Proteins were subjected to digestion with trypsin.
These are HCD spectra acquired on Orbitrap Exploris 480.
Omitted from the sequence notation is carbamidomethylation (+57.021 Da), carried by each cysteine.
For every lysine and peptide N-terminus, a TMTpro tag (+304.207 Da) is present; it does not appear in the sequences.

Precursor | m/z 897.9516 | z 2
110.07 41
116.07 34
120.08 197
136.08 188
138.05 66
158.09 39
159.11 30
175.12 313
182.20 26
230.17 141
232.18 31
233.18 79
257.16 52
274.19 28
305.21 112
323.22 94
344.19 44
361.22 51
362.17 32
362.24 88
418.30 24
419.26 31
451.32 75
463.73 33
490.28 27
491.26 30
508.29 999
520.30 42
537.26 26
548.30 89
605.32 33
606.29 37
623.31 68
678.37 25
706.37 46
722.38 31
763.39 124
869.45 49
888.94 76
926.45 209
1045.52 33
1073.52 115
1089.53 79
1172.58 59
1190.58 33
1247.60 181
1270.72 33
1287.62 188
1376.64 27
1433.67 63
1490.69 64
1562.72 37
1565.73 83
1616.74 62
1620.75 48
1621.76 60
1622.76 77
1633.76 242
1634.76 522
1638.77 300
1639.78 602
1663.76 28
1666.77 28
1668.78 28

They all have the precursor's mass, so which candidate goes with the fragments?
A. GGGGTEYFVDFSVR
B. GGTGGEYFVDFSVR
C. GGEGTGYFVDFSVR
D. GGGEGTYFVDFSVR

C, peptide GGEGTGYFVDFSVR. Ion matches (b and y): 16 for A, 17 for B, 22 for C and 18 for D.

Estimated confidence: 0.99
Annotated peaks:
y1: 175.12
y2: 274.19
y3: 361.22
y4: 508.29
y5: 623.31
y6: 722.38
y7: 869.45
y9: 1089.53
y10: 1190.58
y11: 1247.60
y12: 1376.64
y13: 1433.67
b1: 362.24
b2: 419.26
b3: 548.30
b4: 605.32
b5: 706.37
b6: 763.39
b7: 926.45
b8: 1073.52
b9: 1172.58
b10: 1287.62
y1-NH3: 158.09
y2-NH3: 257.16
y3-NH3: 344.19
y4-H2O: 490.28
y4-NH3: 491.26
y5-NH3: 606.29
a3: 520.30
a5: 678.37
a8: 1045.52
p-H2O^2+: 888.94
int. FVD: 362.17
imm F: 120.08
imm Y: 136.08
intact tag: 305.21